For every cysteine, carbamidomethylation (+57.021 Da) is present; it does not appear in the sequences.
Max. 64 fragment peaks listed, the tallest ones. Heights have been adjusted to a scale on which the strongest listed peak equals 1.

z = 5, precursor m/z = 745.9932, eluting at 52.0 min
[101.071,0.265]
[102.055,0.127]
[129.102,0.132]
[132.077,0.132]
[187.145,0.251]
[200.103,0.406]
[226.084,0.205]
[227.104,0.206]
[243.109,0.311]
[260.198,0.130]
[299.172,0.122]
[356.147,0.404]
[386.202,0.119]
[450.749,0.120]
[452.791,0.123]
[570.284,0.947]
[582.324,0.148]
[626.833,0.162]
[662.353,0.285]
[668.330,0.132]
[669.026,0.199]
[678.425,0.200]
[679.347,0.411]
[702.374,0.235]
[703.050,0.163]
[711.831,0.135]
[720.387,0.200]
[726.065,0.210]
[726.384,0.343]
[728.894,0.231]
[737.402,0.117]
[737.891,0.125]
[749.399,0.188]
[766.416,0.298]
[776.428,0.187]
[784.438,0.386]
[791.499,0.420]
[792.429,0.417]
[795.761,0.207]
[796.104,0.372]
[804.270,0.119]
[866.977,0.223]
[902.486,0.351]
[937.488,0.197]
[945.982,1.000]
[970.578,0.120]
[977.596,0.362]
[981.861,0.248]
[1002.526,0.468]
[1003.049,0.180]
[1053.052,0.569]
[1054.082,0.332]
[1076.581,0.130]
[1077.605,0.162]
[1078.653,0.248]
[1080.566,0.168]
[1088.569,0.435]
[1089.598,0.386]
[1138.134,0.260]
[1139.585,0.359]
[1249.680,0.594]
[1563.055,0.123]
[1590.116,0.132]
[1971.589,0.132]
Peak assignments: 101.071 [imm Q], 102.055 [imm E], 129.102 [y1-H2O], 243.109 [internal ANG], 299.172 [internal AQV], 356.147 [internal PEE], 386.202 [b3], 570.284 [b10^2], 582.324 [b5], 626.833 [b11^2], 662.353 [b12^2], 668.330 [internal PEEIAQ], 679.347 [y6], 702.374 [y20^3], 726.384 [b13^2], 766.416 [b7-H2O], 792.429 [y7], 945.982 [y18^2], 1002.526 [y19^2], 1053.052 [y20^2], 1076.581 [y10], 1088.569 [y21^2]
Interpretation: (ac)-QSKPVTTPEEIAQVATISANGDKEIGNIISDAMKK 90%
PTMs: acetylation on the N-terminus | Formula: C159H269N43O57S | Precursor error: +2.8 ppm | Bonds covered: 13 of 34 | Protein match: 60 kDa heat shock protein, mitochondrial (HSPD1, P10809) | Residues whose order the peaks leave open: Q1-K3, P4-V5, T6-E10, S18-I25, G26-I28, S30-K35

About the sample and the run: Origin (species): Homo sapiens. Proteins were proteolysed with trypsin. Fragment ions were generated by HCD.